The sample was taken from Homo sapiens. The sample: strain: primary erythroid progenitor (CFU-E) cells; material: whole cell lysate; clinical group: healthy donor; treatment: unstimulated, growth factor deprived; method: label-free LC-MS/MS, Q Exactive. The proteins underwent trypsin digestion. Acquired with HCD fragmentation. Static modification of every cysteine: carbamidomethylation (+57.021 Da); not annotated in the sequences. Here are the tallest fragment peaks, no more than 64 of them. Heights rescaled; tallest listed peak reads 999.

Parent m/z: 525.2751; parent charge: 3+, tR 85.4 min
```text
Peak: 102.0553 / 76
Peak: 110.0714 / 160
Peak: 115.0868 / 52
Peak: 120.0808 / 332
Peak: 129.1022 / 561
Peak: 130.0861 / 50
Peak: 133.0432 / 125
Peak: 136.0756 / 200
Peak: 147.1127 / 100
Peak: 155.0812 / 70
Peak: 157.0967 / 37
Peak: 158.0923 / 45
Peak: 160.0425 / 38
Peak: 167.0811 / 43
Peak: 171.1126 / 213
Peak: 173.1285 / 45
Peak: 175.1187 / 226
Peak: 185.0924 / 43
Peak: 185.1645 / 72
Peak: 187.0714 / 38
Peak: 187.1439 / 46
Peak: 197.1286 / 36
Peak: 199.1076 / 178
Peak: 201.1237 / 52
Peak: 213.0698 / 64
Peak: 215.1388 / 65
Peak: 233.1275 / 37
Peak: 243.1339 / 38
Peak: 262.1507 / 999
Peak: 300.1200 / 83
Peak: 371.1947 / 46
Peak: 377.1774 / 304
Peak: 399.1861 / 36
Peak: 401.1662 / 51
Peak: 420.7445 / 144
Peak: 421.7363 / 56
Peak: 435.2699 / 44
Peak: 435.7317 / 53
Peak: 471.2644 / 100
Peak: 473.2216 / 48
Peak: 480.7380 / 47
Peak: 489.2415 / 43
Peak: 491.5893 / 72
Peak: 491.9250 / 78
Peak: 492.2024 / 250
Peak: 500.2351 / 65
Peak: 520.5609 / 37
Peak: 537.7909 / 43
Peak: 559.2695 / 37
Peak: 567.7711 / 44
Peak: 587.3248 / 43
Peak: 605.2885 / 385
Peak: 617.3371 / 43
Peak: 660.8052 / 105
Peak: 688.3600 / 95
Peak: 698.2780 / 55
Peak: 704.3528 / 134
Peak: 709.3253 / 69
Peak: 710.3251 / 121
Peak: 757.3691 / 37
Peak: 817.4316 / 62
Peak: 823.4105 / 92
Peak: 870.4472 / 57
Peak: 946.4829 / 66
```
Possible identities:
1. TPSDVKELVLDN[+0.9840]SR (99%)
Modifications: deamidation on N12 | Theoretical neutral mass: 1572.7995 Da | Precursor mass error: +2.5 ppm | Taxon: Homo sapiens
Peak assignments:
| m/z | ion |
|---|---|
| 175.12 | y1 |
| 262.15 | y2 |
| 377.18 | y3 |
| 492.20 | y4 |
| 605.29 | y5 |
| 704.35 | y6 |
| 817.43 | y7 |
| 946.48 | y8 |
| 537.79 | y9^2 |
| 587.32 | y10^2 |
| 688.36 | y12^2 |
| 491.59 | y13^3 |
| 199.11 | b2 |
| 401.17 | b4 |
| 500.24 | b5 |
| 757.37 | b7 |
| 870.45 | b8 |
| 435.73 | b8^2 |
| 158.09 | y1-17 |
| 171.11 | a2 |
| 157.10 | int. PS-28 |
| 167.08 | int. PS-18 |
| 185.09 | int. PS |
| 215.14 | int. EL-28 |
| 243.13 | int. EL |
| 300.12 | int. PSD |
| 399.19 | int. PSDV |
| 102.06 | imm E |
| 491.93 | y13^3 isotope |